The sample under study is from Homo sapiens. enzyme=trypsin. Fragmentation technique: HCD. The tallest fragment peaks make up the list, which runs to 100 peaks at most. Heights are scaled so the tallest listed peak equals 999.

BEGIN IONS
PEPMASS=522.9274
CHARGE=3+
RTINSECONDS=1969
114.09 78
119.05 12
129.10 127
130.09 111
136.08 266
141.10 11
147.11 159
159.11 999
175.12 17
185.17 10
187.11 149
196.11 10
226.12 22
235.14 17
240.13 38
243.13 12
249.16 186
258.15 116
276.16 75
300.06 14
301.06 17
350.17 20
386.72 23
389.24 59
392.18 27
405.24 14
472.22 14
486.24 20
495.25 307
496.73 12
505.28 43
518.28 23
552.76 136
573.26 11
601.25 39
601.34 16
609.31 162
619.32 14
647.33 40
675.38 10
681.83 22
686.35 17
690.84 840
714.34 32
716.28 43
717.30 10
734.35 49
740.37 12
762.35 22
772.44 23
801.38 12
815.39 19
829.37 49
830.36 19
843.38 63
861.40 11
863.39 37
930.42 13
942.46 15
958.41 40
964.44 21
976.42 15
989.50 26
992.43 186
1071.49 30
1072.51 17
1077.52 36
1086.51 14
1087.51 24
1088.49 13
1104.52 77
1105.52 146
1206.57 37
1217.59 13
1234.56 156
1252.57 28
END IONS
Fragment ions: 129.10 is y(1)-H2O, 130.09 is y(1)-NH3, 136.08 is Imm-Y, 147.11 is y(1), 159.11 is a(2), 187.11 is b(2), 243.13 is int(EL), 258.15 is y(2)-H2O, 276.16 is y(2), 350.17 is b(3), 389.24 is y(3), 392.18 is int(YID), 472.22 is int(ARDE), 486.24 is y(8)-H2O(2+), 495.25 is y(8)(2+), 518.28 is y(4), 552.76 is y(9)(2+), 609.31 is y(10)(2+), 647.33 is y(5), 681.83 is y(11)-H2O(2+), 690.84 is y(11)(2+), 740.37 is y(12)(2+), 762.35 is y(6), 989.50 is y(8), 1086.51 is y(9)-H2O, 1104.52 is y(9)
Suggested sequence: SVYIDARDEELEK (secure, 99%)
Mods: none; Theoretical neutral mass: 1565.7573 Da; Error: +1.9 ppm; Species: Homo sapiens; Measured neutral mass: 1565.760 Da